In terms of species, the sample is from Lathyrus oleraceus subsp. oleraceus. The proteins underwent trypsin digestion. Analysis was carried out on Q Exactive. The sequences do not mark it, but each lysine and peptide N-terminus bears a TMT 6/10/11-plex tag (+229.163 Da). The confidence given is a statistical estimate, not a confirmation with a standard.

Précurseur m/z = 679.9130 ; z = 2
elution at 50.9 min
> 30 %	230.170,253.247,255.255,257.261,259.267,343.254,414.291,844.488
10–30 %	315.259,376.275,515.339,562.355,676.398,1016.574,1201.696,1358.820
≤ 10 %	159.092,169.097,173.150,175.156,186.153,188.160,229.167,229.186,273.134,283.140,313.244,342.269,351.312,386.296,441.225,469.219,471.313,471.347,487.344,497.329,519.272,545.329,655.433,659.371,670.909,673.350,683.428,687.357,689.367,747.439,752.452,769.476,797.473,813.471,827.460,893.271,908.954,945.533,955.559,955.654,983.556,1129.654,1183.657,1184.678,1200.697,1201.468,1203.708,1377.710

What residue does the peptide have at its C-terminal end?
Lysine [K].

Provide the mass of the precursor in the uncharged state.
The m/z less the proton mass (1.00728), all multiplied by 2, is 1357.811 Da.

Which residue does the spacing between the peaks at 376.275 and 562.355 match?
The gap equals 186.080 and corresponds to tryptophan (W), which has a residue mass of 186.079.

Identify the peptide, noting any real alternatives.
IATPANWK
Estimated confidence: secure

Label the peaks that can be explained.
159.09 -> W immonium; 230.17 -> intact tag; 283.14 -> int. PAN; 315.26 -> a1; 343.25 -> b1; 376.28 -> y1; 386.30 -> a2; 414.29 -> b2; 469.22 -> int. PANW; 487.34 -> a3; 497.33 -> b3-H2O; 515.34 -> b3; 545.33 -> y2-NH3; 562.36 -> y2; 655.43 -> a5; 659.37 -> y3-NH3; 670.91 -> parent-H2O^2; 676.40 -> y3; 683.43 -> b5; 747.44 -> y4; 769.48 -> a6; 797.47 -> b6; 827.46 -> y5-NH3; 844.49 -> y5; 945.53 -> y6; 955.56 -> a7; 983.56 -> b7; 1016.57 -> y7; 1358.82 -> parent

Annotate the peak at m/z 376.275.
m/z 376.275 is due to y1, that is, the last residue (K), charge 1+.

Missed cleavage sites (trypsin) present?
It has none.